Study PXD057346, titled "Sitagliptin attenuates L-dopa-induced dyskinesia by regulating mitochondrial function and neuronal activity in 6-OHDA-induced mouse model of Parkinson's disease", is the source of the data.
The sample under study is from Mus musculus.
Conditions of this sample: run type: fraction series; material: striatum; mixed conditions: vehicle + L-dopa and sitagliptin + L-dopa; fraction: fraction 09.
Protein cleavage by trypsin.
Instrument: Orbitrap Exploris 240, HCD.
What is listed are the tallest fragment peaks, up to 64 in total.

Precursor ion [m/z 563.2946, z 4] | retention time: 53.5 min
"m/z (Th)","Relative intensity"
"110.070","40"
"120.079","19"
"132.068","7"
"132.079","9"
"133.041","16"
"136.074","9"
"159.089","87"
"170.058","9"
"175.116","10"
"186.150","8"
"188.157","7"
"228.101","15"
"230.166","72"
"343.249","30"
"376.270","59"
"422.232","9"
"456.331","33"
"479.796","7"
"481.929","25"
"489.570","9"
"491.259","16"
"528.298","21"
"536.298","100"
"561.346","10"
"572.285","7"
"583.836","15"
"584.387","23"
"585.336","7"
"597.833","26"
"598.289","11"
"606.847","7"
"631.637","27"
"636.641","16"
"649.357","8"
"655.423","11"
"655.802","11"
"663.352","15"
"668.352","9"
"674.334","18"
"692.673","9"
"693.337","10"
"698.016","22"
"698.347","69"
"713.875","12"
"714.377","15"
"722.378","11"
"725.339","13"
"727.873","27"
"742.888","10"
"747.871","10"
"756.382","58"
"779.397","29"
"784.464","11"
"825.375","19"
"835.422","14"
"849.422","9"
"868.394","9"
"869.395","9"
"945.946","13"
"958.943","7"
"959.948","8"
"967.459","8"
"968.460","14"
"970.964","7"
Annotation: 376.27 y1 +K[TMT6plex], 536.30 y2 +C[Carbamidomethyl], 722.38 y3 +W, 779.40 y4 +G, 598.29 y7 2+ +RME, 655.80 y8 2+ +D, 489.57 y9 3+ +R, 636.64 y13 3+, 343.25 b1 +[TMT6plex]-L, 456.33 b2 +L, 584.39 b3 +Q, 655.42 b4 +A, 784.46 b5 +E, 528.30 b7 2+ +RD, 491.26 b10 3+ +RME, 725.34 y9-NH3 2+, 825.38 y11-NH3 2+, 945.95 y13-NH3 2+, 597.83 b8-NH3 2+, 663.35 b9-NH3 2+, 727.87 b10-NH3 2+, 756.38 b11-NH3 2+, 849.42 b12-NH3 2+, 133.04 imm C(cam), 159.09 imm W, 230.17 whole tag
Proposed peptides:
1. [TMT6plex]-LLQAERDRMEGWC[Carbamidomethyl]K[TMT6plex] [0.99]
Mods: a TMT 6/10/11-plex tag on the N-terminus, carbamidomethylation on C13 and a TMT 6/10/11-plex tag on K14
Chemical formula: C91[13C]8H162N26[15N]2O27S2
Mass error: -14.3 ppm
Explained intensity: 59%
Bond coverage: 11 of 13
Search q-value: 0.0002
Organism: Mus musculus
Neutral mass: 2249.149 Da